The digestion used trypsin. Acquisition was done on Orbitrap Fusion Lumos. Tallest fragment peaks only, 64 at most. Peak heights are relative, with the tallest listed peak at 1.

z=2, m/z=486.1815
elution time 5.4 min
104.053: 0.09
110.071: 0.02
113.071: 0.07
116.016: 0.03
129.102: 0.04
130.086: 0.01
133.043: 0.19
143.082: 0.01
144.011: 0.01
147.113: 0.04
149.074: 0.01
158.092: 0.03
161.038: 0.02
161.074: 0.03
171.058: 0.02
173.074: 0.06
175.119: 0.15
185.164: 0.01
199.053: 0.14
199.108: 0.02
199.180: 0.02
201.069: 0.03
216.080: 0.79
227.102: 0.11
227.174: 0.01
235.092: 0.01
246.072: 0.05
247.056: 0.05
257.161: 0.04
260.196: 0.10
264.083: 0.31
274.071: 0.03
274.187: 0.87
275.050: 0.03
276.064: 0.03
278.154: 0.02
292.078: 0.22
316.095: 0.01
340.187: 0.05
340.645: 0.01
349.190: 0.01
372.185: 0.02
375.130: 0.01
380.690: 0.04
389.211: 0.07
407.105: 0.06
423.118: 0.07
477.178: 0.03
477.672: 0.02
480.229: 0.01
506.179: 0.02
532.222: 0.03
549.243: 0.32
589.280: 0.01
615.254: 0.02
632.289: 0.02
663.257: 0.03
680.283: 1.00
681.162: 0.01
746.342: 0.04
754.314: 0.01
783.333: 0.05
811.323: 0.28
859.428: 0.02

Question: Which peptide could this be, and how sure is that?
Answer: C(+57.02)MMC(+57.02)DVR [confident]

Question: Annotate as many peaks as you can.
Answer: 104.05 [M immonium], 133.04 [a_1], 158.09 [y_1-NH3], 175.12 [y_1], 257.16 [y_2-NH3], 264.08 [a_2], 274.19 [y_2], 276.06 [C(+57.02)D internal], 292.08 [b_2], 340.65 [y_5++], 372.19 [y_3-NH3], 375.13 [C(+57.02)DV internal], 389.21 [y_3], 407.11 [MC(+57.02)D internal], 423.12 [b_3], 477.18 [precursor-H2O++], 477.67 [precursor-NH3++], 532.22 [y_4-NH3], 549.24 [y_4], 663.26 [y_5-NH3], 680.28 [y_5], 811.32 [y_6]